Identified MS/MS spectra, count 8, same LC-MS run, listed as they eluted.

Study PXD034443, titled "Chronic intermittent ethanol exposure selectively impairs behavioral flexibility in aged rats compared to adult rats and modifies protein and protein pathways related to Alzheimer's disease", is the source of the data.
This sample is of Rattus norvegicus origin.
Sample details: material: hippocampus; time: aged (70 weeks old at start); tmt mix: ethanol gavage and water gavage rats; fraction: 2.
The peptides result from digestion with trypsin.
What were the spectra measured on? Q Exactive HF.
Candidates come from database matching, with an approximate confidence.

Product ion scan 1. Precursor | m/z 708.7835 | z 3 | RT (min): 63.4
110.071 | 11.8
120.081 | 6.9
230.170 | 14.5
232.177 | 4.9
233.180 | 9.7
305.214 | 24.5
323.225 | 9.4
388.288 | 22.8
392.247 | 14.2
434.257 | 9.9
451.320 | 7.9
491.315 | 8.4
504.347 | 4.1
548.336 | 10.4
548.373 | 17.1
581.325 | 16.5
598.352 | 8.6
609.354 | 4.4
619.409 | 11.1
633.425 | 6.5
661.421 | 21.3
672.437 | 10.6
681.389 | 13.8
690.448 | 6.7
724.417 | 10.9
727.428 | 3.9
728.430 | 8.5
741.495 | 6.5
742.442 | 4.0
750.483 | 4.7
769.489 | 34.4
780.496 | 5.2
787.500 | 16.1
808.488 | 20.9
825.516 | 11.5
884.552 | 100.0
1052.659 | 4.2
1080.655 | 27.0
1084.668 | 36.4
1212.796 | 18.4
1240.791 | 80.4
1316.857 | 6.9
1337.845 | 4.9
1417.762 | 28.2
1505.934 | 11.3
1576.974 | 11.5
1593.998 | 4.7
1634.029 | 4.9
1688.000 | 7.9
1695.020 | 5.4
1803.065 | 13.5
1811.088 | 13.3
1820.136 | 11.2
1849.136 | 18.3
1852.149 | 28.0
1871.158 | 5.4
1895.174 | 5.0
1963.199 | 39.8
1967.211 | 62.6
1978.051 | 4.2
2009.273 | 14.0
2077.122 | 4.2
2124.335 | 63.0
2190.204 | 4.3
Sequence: [+304.2071]-SVGLFK[+304.2071]PPAAK[+304.2071]P - 0.99
Share of listed intensity explained: 51% | Source protein: Similar to RIKEN cDNA 2010011I20 (Predicted), isoform CRA_a (Fam210b, F7FD17) | Protein positions: 179-190
Peak labels:
110.071 | 11.8 ?
120.081 | 6.9 imm(F)
230.170 | 14.5 ?
232.177 | 4.9 ?
233.180 | 9.7 ?
305.214 | 24.5 tag ion
323.225 | 9.4 ?
388.288 | 22.8 ?
392.247 | 14.2 b1
434.257 | 9.9 ?
451.320 | 7.9 ?
491.315 | 8.4 b2
504.347 | 4.1 ?
548.336 | 10.4 b3
548.373 | 17.1 y2
581.325 | 16.5 ?
598.352 | 8.6 ?
609.354 | 4.4 ?
619.409 | 11.1 y3
633.425 | 6.5 a4
661.421 | 21.3 b4
672.437 | 10.6 y4-H2O
681.389 | 13.8 ?
690.448 | 6.7 y4
724.417 | 10.9 ?
727.428 | 3.9 ?
728.430 | 8.5 ?
741.495 | 6.5 ?
742.442 | 4.0 ?
750.483 | 4.7 int(GLFK[+304.2071])
769.489 | 34.4 int(PPAAK[+304.2071])
780.496 | 5.2 y9-NH3++
787.500 | 16.1 y5
808.488 | 20.9 b5
825.516 | 11.5 ?
884.552 | 100.0 y6
1052.659 | 4.2 ?
1080.655 | 27.0 ?
1084.668 | 36.4 ?
1212.796 | 18.4 a6
1240.791 | 80.4 b6
1316.857 | 6.9 y7
1337.845 | 4.9 b7
1417.762 | 28.2 ?
1505.934 | 11.3 b9
1576.974 | 11.5 b10
1593.998 | 4.7 ?
1634.029 | 4.9 y10
1688.000 | 7.9 ?
1695.020 | 5.4 ?
1803.065 | 13.5 ?
1811.088 | 13.3 ?
1820.136 | 11.2 ?
1849.136 | 18.3 ?
1852.149 | 28.0 ?
1871.158 | 5.4 ?
1895.174 | 5.0 ?
1963.199 | 39.8 ?
1967.211 | 62.6 ?
1978.051 | 4.2 ?
2009.273 | 14.0 b11
2077.122 | 4.2 ?
2124.335 | 63.0 precursor
2190.204 | 4.3 ?

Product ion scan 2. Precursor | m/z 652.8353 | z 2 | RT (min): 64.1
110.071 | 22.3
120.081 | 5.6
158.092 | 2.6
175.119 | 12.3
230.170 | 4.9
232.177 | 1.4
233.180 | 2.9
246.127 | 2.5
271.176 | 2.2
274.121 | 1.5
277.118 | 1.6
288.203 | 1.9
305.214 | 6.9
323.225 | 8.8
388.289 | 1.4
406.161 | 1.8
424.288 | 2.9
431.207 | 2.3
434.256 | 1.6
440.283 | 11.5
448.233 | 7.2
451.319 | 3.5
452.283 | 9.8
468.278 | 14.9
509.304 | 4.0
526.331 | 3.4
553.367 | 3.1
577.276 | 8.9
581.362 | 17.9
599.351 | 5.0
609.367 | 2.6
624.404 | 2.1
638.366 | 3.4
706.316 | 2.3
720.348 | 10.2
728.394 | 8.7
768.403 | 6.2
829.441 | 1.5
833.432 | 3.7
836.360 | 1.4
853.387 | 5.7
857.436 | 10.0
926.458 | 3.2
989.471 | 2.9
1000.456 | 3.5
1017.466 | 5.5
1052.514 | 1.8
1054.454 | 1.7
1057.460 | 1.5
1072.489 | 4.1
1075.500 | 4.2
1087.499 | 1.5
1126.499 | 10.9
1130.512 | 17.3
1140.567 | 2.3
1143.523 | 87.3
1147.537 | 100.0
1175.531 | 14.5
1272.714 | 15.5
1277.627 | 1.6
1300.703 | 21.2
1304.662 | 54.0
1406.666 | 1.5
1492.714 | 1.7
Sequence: [+304.2071]-FFEEC[+57.0215]IR - 0.99
Share of listed intensity explained: 27% | Source protein: Pleckstrin homology domain-containing family D member 1 (Plekhd1, B1WBU8) | Protein positions: 402-408
Peak labels:
110.071 | 22.3 ?
120.081 | 5.6 imm(F)
158.092 | 2.6 y1-NH3
175.119 | 12.3 y1
230.170 | 4.9 ?
232.177 | 1.4 ?
233.180 | 2.9 ?
246.127 | 2.5 ?
271.176 | 2.2 y2-NH3
274.121 | 1.5 ?
277.118 | 1.6 ?
288.203 | 1.9 y2
305.214 | 6.9 tag ion
323.225 | 8.8 ?
388.289 | 1.4 ?
406.161 | 1.8 ?
424.288 | 2.9 a1
431.207 | 2.3 y3-NH3
434.256 | 1.6 ?
440.283 | 11.5 ?
448.233 | 7.2 y3
451.319 | 3.5 ?
452.283 | 9.8 b1
468.278 | 14.9 ?
509.304 | 4.0 ?
526.331 | 3.4 ?
553.367 | 3.1 ?
577.276 | 8.9 y4
581.362 | 17.9 ?
599.351 | 5.0 b2
609.367 | 2.6 ?
624.404 | 2.1 ?
638.366 | 3.4 ?
706.316 | 2.3 y5
720.348 | 10.2 ?
728.394 | 8.7 b3
768.403 | 6.2 ?
829.441 | 1.5 a4
833.432 | 3.7 ?
836.360 | 1.4 y6-NH3
853.387 | 5.7 y6
857.436 | 10.0 b4
926.458 | 3.2 ?
989.471 | 2.9 a5
1000.456 | 3.5 ?
1017.466 | 5.5 b5
1052.514 | 1.8 ?
1054.454 | 1.7 ?
1057.460 | 1.5 ?
1072.489 | 4.1 ?
1075.500 | 4.2 ?
1087.499 | 1.5 ?
1126.499 | 10.9 ?
1130.512 | 17.3 ?
1140.567 | 2.3 ?
1143.523 | 87.3 ?
1147.537 | 100.0 ?
1175.531 | 14.5 ?
1272.714 | 15.5 ?
1277.627 | 1.6 ?
1300.703 | 21.2 ?
1304.662 | 54.0 precursor
1406.666 | 1.5 ?
1492.714 | 1.7 ?

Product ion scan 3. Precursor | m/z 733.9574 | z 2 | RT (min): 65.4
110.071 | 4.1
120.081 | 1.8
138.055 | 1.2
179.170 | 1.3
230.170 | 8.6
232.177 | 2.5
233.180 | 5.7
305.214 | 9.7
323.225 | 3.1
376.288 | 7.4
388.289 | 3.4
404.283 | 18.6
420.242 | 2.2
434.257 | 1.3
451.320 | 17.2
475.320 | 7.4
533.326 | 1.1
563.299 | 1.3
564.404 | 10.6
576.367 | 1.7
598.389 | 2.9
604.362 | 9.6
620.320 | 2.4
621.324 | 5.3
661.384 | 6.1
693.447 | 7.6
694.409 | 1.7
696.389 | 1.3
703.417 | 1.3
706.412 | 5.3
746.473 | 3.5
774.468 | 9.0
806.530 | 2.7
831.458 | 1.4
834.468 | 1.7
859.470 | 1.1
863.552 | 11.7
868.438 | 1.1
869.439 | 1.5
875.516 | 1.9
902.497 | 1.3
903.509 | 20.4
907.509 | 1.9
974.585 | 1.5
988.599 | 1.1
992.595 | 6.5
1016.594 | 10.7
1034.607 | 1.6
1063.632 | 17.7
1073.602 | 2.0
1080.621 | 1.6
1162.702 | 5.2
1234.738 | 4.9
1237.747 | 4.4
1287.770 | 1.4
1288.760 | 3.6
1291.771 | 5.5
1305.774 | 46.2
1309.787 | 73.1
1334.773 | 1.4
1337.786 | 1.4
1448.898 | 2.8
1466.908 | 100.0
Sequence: [+304.2071]-VAEGLELK[+304.2071] - 0.99
Share of listed intensity explained: 56% | Source protein: Delta(14)-sterol reductase TM7SF2 (Tm7sf2, A6HZC6) | Protein positions: 84-91
Peak labels:
110.071 | 4.1 ?
120.081 | 1.8 ?
138.055 | 1.2 ?
179.170 | 1.3 ?
230.170 | 8.6 ?
232.177 | 2.5 ?
233.180 | 5.7 ?
305.214 | 9.7 tag ion
323.225 | 3.1 ?
376.288 | 7.4 a1
388.289 | 3.4 ?
404.283 | 18.6 b1
420.242 | 2.2 ?
434.257 | 1.3 ?
451.320 | 17.2 y1
475.320 | 7.4 b2
533.326 | 1.1 ?
563.299 | 1.3 ?
564.404 | 10.6 y2
576.367 | 1.7 a3
598.389 | 2.9 ?
604.362 | 9.6 b3
620.320 | 2.4 ?
621.324 | 5.3 ?
661.384 | 6.1 b4
693.447 | 7.6 y3
694.409 | 1.7 ?
696.389 | 1.3 ?
703.417 | 1.3 ?
706.412 | 5.3 ?
746.473 | 3.5 a5
774.468 | 9.0 b5
806.530 | 2.7 y4
831.458 | 1.4 ?
834.468 | 1.7 ?
859.470 | 1.1 ?
863.552 | 11.7 y5
868.438 | 1.1 ?
869.439 | 1.5 ?
875.516 | 1.9 a6
902.497 | 1.3 ?
903.509 | 20.4 b6
907.509 | 1.9 ?
974.585 | 1.5 y6-H2O
988.599 | 1.1 a7
992.595 | 6.5 y6
1016.594 | 10.7 b7
1034.607 | 1.6 ?
1063.632 | 17.7 y7
1073.602 | 2.0 ?
1080.621 | 1.6 ?
1162.702 | 5.2 ?
1234.738 | 4.9 ?
1237.747 | 4.4 ?
1287.770 | 1.4 ?
1288.760 | 3.6 ?
1291.771 | 5.5 ?
1305.774 | 46.2 ?
1309.787 | 73.1 ?
1334.773 | 1.4 ?
1337.786 | 1.4 ?
1448.898 | 2.8 ?
1466.908 | 100.0 precursor

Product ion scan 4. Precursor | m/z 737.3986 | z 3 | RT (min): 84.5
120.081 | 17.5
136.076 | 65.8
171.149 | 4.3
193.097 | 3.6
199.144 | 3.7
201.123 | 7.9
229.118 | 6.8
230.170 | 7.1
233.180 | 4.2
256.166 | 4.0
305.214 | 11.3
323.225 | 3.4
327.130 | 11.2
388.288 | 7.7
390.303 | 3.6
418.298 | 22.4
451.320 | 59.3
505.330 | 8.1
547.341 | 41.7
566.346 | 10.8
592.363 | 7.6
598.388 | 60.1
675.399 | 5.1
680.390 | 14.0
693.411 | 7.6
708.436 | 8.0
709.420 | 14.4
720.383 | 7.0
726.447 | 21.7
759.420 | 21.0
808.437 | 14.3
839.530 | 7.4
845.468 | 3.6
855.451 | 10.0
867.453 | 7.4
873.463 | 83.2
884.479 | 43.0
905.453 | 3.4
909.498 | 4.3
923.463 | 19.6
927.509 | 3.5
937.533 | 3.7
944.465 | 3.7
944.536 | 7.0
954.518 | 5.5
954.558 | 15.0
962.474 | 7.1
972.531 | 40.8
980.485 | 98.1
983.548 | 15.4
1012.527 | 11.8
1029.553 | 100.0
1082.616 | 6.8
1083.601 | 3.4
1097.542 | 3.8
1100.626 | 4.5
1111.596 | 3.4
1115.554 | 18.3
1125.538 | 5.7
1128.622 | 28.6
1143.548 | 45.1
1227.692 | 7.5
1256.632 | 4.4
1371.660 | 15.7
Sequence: [+304.2071]-LSSTDDGYIDLQFK[+304.2071] - 0.99
Share of listed intensity explained: 52% | Source protein: Transmembrane protein 230 (Tmem230, Q5BJP5) | Protein positions: 22-35
Peak labels:
120.081 | 17.5 imm(F)
136.076 | 65.8 imm(Y)
171.149 | 4.3 ?
193.097 | 3.6 ?
199.144 | 3.7 ?
201.123 | 7.9 int(ID-CO)
229.118 | 6.8 int(ID)
230.170 | 7.1 ?
233.180 | 4.2 ?
256.166 | 4.0 ?
305.214 | 11.3 tag ion
323.225 | 3.4 ?
327.130 | 11.2 ?
388.288 | 7.7 ?
390.303 | 3.6 a1
418.298 | 22.4 b1
451.320 | 59.3 y1
505.330 | 8.1 b2
547.341 | 41.7 ?
566.346 | 10.8 ?
592.363 | 7.6 b3
598.388 | 60.1 y2
675.399 | 5.1 b4-H2O
680.390 | 14.0 ?
693.411 | 7.6 b4
708.436 | 8.0 y3-H2O
709.420 | 14.4 y3-NH3
720.383 | 7.0 ?
726.447 | 21.7 y3
759.420 | 21.0 ?
808.437 | 14.3 b5
839.530 | 7.4 y4
845.468 | 3.6 ?
855.451 | 10.0 ?
867.453 | 7.4 ?
873.463 | 83.2 ?
884.479 | 43.0 ?
905.453 | 3.4 b6-H2O
909.498 | 4.3 ?
923.463 | 19.6 b6
927.509 | 3.5 ?
937.533 | 3.7 y5-NH3
944.465 | 3.7 ?
944.536 | 7.0 ?
954.518 | 5.5 ?
954.558 | 15.0 y5
962.474 | 7.1 b7-H2O
972.531 | 40.8 ?
980.485 | 98.1 b7
983.548 | 15.4 ?
1012.527 | 11.8 ?
1029.553 | 100.0 ?
1082.616 | 6.8 ?
1083.601 | 3.4 ?
1097.542 | 3.8 ?
1100.626 | 4.5 ?
1111.596 | 3.4 ?
1115.554 | 18.3 a8
1125.538 | 5.7 b8-H2O
1128.622 | 28.6 ?
1143.548 | 45.1 b8
1227.692 | 7.5 ?
1256.632 | 4.4 b9
1371.660 | 15.7 b10

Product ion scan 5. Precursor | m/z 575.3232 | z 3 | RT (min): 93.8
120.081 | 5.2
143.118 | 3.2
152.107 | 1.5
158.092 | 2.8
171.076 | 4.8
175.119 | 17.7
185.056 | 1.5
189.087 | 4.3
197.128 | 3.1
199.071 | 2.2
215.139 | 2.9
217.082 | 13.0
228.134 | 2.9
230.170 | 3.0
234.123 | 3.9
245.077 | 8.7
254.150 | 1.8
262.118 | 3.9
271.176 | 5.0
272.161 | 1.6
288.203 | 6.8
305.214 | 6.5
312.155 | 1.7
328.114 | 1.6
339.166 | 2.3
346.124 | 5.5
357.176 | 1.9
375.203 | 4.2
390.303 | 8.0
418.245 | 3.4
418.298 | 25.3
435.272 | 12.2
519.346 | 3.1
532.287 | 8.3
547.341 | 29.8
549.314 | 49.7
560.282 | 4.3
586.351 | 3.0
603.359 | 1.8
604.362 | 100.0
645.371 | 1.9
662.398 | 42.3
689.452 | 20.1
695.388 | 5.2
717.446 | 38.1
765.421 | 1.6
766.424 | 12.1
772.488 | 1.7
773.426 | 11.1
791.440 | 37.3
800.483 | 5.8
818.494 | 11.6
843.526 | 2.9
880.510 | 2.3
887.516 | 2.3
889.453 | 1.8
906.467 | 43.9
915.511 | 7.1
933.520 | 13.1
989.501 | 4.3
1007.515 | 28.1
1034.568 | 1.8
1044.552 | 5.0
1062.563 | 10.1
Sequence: [+304.2071]-LEGLTDEINFLR - 0.99
Share of listed intensity explained: 92%
Peak labels:
120.081 | 5.2 imm(F)
143.118 | 3.2 ?
152.107 | 1.5 ?
158.092 | 2.8 y1-NH3
171.076 | 4.8 ?
175.119 | 17.7 y1
185.056 | 1.5 ?
189.087 | 4.3 int(TD-CO)
197.128 | 3.1 int(LT-H2O)
199.071 | 2.2 int(TD-H2O)
215.139 | 2.9 int(LT)
217.082 | 13.0 int(TD)
228.134 | 2.9 int(IN)
230.170 | 3.0 ?
234.123 | 3.9 int(NF-CO)
245.077 | 8.7 int(DE)
254.150 | 1.8 int(GLT-H2O)
262.118 | 3.9 int(NF)
271.176 | 5.0 y2-NH3
272.161 | 1.6 int(GLT)
288.203 | 6.8 y2
305.214 | 6.5 tag ion
312.155 | 1.7 ?
328.114 | 1.6 int(TDE-H2O)
339.166 | 2.3 int(EIN-H2O)
346.124 | 5.5 int(TDE)
357.176 | 1.9 int(EIN)
375.203 | 4.2 int(INF)
390.303 | 8.0 a1
418.245 | 3.4 y3-NH3
418.298 | 25.3 b1
435.272 | 12.2 y3
519.346 | 3.1 a2
532.287 | 8.3 y4-NH3
547.341 | 29.8 b2
549.314 | 49.7 y4
560.282 | 4.3 ?
586.351 | 3.0 b3-H2O
603.359 | 1.8 ?
604.362 | 100.0 b3
645.371 | 1.9 y5-NH3
662.398 | 42.3 y5
689.452 | 20.1 a4
695.388 | 5.2 ?
717.446 | 38.1 b4
765.421 | 1.6 ?
766.424 | 12.1 ?
772.488 | 1.7 ?
773.426 | 11.1 y6-H2O
791.440 | 37.3 y6
800.483 | 5.8 b5-H2O
818.494 | 11.6 b5
843.526 | 2.9 ?
880.510 | 2.3 ?
887.516 | 2.3 ?
889.453 | 1.8 ?
906.467 | 43.9 y7
915.511 | 7.1 b6-H2O
933.520 | 13.1 b6
989.501 | 4.3 y8-H2O
1007.515 | 28.1 y8
1034.568 | 1.8 a7
1044.552 | 5.0 b7-H2O
1062.563 | 10.1 b7

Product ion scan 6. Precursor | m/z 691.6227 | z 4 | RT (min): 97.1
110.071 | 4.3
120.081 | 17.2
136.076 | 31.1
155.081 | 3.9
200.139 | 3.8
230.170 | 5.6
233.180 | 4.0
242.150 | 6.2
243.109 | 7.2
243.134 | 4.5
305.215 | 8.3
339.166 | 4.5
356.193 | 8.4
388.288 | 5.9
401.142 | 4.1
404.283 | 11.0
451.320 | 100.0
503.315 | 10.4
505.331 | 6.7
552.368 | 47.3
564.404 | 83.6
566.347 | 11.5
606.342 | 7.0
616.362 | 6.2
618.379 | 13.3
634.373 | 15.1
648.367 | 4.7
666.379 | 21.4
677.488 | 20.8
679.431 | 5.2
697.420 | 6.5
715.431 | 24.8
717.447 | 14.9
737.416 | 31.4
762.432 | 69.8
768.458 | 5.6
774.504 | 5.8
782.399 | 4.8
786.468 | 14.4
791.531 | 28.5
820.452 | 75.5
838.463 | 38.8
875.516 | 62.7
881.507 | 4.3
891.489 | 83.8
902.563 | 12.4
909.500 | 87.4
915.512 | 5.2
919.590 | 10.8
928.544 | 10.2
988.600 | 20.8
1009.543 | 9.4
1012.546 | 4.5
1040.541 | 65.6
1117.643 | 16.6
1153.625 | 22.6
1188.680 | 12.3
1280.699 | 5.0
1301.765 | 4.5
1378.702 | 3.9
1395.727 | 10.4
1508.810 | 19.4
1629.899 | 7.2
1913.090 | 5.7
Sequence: [+304.2071]-VTEQLIEAINNGDFEAYTK[+304.2071] - 0.99
Share of listed intensity explained: 38% | Source protein: Calcium/calmodulin-dependent protein kinase type II subunit delta (Camk2d, P15791) | Protein positions: 387-405
Peak labels:
110.071 | 4.3 ?
120.081 | 17.2 imm(F)
136.076 | 31.1 imm(Y)
155.081 | 3.9 ?
200.139 | 3.8 ?
230.170 | 5.6 ?
233.180 | 4.0 ?
242.150 | 6.2 ?
243.109 | 7.2 ?
243.134 | 4.5 ?
305.215 | 8.3 tag ion
339.166 | 4.5 ?
356.193 | 8.4 ?
388.288 | 5.9 ?
401.142 | 4.1 int(NNGD)
404.283 | 11.0 b1
451.320 | 100.0 y1
503.315 | 10.4 ?
505.331 | 6.7 b2
552.368 | 47.3 y2
564.404 | 83.6 ?
566.347 | 11.5 ?
606.342 | 7.0 ?
616.362 | 6.2 b3-H2O
618.379 | 13.3 ?
634.373 | 15.1 b3
648.367 | 4.7 ?
666.379 | 21.4 ?
677.488 | 20.8 ?
679.431 | 5.2 ?
697.420 | 6.5 y3-H2O
715.431 | 24.8 y3
717.447 | 14.9 ?
737.416 | 31.4 ?
762.432 | 69.8 b4
768.458 | 5.6 y4-H2O
774.504 | 5.8 ?
782.399 | 4.8 ?
786.468 | 14.4 y4
791.531 | 28.5 ?
820.452 | 75.5 ?
838.463 | 38.8 ?
875.516 | 62.7 b5
881.507 | 4.3 ?
891.489 | 83.8 ?
902.563 | 12.4 ?
909.500 | 87.4 ?
915.512 | 5.2 y5
919.590 | 10.8 ?
928.544 | 10.2 ?
988.600 | 20.8 b6
1009.543 | 9.4 ?
1012.546 | 4.5 ?
1040.541 | 65.6 ?
1117.643 | 16.6 b7
1153.625 | 22.6 ?
1188.680 | 12.3 b8
1280.699 | 5.0 ?
1301.765 | 4.5 b9
1378.702 | 3.9 ?
1395.727 | 10.4 ?
1508.810 | 19.4 ?
1629.899 | 7.2 ?
1913.090 | 5.7 ?

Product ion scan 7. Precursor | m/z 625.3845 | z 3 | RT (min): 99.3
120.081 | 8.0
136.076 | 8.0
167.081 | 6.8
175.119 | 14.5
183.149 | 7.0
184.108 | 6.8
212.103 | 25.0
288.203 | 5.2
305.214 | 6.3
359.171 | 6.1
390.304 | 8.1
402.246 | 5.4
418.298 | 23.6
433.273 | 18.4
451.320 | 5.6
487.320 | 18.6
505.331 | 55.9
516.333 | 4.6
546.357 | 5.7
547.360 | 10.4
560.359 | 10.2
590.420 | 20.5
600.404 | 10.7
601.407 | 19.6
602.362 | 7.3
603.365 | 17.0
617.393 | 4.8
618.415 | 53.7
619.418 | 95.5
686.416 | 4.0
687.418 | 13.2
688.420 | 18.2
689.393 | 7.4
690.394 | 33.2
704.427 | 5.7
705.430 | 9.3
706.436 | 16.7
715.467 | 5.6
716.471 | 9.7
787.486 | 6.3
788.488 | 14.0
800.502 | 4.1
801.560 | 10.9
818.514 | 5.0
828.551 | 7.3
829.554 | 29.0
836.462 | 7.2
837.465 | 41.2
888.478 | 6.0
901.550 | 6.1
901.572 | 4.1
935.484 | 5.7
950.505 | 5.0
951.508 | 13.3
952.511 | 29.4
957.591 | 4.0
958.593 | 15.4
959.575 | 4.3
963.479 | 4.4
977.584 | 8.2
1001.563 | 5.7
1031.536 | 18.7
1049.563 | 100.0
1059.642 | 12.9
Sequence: [+304.2071]-QIASLTGLVQSALLR - 0.90
Share of listed intensity explained: 8%
Peak labels:
120.081 | 8.0 ?
136.076 | 8.0 ?
167.081 | 6.8 ?
175.119 | 14.5 y1
183.149 | 7.0 ?
184.108 | 6.8 ?
212.103 | 25.0 ?
288.203 | 5.2 y2
305.214 | 6.3 tag ion
359.171 | 6.1 ?
390.304 | 8.1 ?
402.246 | 5.4 ?
418.298 | 23.6 ?
433.273 | 18.4 b1
451.320 | 5.6 ?
487.320 | 18.6 ?
505.331 | 55.9 ?
516.333 | 4.6 ?
546.357 | 5.7 b2
547.360 | 10.4 ?
560.359 | 10.2 ?
590.420 | 20.5 ?
600.404 | 10.7 ?
601.407 | 19.6 ?
602.362 | 7.3 ?
603.365 | 17.0 ?
617.393 | 4.8 b3
618.415 | 53.7 ?
619.418 | 95.5 ?
686.416 | 4.0 b4-H2O
687.418 | 13.2 y6
688.420 | 18.2 ?
689.393 | 7.4 ?
690.394 | 33.2 ?
704.427 | 5.7 b4
705.430 | 9.3 ?
706.436 | 16.7 ?
715.467 | 5.6 ?
716.471 | 9.7 ?
787.486 | 6.3 ?
788.488 | 14.0 ?
800.502 | 4.1 ?
801.560 | 10.9 ?
818.514 | 5.0 ?
828.551 | 7.3 ?
829.554 | 29.0 ?
836.462 | 7.2 ?
837.465 | 41.2 ?
888.478 | 6.0 ?
901.550 | 6.1 ?
901.572 | 4.1 ?
935.484 | 5.7 ?
950.505 | 5.0 ?
951.508 | 13.3 ?
952.511 | 29.4 ?
957.591 | 4.0 ?
958.593 | 15.4 ?
959.575 | 4.3 ?
963.479 | 4.4 ?
977.584 | 8.2 ?
1001.563 | 5.7 ?
1031.536 | 18.7 ?
1049.563 | 100.0 ?
1059.642 | 12.9 ?
Looks chimeric with: [+304.2071]-ISLPLPNFSSLNLR, 3+, precursor 625.71. Ions: y3 402.246, b2 505.331, y5 602.362, b3 618.415, y6 689.393, b4 715.467, b5 828.551, y7 836.462, y8 950.505

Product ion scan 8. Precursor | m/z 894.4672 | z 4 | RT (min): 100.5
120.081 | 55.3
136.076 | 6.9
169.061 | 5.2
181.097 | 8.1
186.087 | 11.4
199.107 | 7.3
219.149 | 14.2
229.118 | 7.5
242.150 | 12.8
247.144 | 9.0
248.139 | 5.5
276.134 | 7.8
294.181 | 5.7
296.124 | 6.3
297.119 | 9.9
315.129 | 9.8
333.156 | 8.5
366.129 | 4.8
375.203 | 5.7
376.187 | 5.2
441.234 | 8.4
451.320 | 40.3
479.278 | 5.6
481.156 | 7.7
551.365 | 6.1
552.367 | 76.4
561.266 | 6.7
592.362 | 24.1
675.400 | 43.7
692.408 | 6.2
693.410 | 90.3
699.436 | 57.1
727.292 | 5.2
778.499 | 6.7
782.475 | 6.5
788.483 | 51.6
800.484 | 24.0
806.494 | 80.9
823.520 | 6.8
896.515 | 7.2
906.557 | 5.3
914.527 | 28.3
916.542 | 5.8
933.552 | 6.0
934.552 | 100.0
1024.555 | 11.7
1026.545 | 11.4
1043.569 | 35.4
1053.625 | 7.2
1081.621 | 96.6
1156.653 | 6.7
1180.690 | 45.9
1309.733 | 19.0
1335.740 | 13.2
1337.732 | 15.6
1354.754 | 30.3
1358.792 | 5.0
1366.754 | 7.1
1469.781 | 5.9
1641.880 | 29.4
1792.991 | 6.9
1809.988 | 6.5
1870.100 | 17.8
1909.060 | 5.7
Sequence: [+304.2071]-SSLTIQFVEGQFVDSYDPTIENTFTK[+304.2071] - 0.99
Share of listed intensity explained: 91% | Source protein: GTP-binding protein Rheb (Rheb, Q62639) | Protein positions: 20-45
Peak labels:
120.081 | 55.3 imm(F)
136.076 | 6.9 imm(Y)
169.061 | 5.2 ?
181.097 | 8.1 int(PT-H2O)
186.087 | 11.4 int(GQ)
199.107 | 7.3 int(PT)
219.149 | 14.2 int(FV-CO)
229.118 | 7.5 int(VE)
242.150 | 12.8 int(IQ)
247.144 | 9.0 int(FV)
248.139 | 5.5 int(QF-CO)
276.134 | 7.8 int(QF)
294.181 | 5.7 ?
296.124 | 6.3 ?
297.119 | 9.9 int(EGQ-H2O)
315.129 | 9.8 int(EGQ)
333.156 | 8.5 int(GQF)
366.129 | 4.8 int(DSY)
375.203 | 5.7 int(QFV)
376.187 | 5.2 int(FVE)
441.234 | 8.4 int(PTIE)
451.320 | 40.3 y1
479.278 | 5.6 b2
481.156 | 7.7 int(DSYD)
551.365 | 6.1 ?
552.367 | 76.4 y2
561.266 | 6.7 ?
592.362 | 24.1 b3
675.400 | 43.7 b4-H2O
692.408 | 6.2 ?
693.410 | 90.3 b4
699.436 | 57.1 y3
727.292 | 5.2 ?
778.499 | 6.7 a5
782.475 | 6.5 y4-H2O
788.483 | 51.6 b5-H2O
800.484 | 24.0 y4
806.494 | 80.9 b5
823.520 | 6.8 ?
896.515 | 7.2 y5-H2O
906.557 | 5.3 a6
914.527 | 28.3 y5
916.542 | 5.8 b6-H2O
933.552 | 6.0 ?
934.552 | 100.0 b6
1024.555 | 11.7 ?
1026.545 | 11.4 y6-NH3
1043.569 | 35.4 y6
1053.625 | 7.2 a7
1081.621 | 96.6 b7
1156.653 | 6.7 y7
1180.690 | 45.9 b8
1309.733 | 19.0 b9
1335.740 | 13.2 ?
1337.732 | 15.6 y9-NH3
1354.754 | 30.3 y9
1358.792 | 5.0 ?
1366.754 | 7.1 b10
1469.781 | 5.9 y10
1641.880 | 29.4 b12
1792.991 | 6.9 ?
1809.988 | 6.5 ?
1870.100 | 17.8 ?
1909.060 | 5.7 ?